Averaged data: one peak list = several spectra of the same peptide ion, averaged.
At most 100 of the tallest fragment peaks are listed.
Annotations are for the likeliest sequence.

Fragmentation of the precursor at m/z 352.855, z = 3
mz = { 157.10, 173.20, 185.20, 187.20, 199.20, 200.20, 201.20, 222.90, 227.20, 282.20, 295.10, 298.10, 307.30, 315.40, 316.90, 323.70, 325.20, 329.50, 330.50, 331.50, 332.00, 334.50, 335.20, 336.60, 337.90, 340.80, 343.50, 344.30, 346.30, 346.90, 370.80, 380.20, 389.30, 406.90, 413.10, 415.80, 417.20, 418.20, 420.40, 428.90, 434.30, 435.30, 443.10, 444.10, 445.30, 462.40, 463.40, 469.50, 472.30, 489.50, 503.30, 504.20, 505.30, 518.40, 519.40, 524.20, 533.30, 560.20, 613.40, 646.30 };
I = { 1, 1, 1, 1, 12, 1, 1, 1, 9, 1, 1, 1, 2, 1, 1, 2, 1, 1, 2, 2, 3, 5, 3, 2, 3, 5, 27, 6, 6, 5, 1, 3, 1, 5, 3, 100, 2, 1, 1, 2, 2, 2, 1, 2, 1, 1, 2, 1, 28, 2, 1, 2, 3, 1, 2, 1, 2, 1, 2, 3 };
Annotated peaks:
646.30	y5
323.70	y5^2+
380.20	y6^2+ +L
415.80	y7^2+ +A
472.30	y8^2+ +L
227.20	b2 +IL
199.20	a2
Peptide: ILALSDHC[Carbamidomethyl]K 99%
Monoisotopic mass: 1055.5434 Da
Matched intensity: 54%
Bonds covered: 4 of 8
Protein's organism: Schizosaccharomyces pombe

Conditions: The specimen is from Schizosaccharomyces pombe. Note that fragmentation was by CID. Low-resolution MS/MS; allow 0.5 m/z on fragment masses.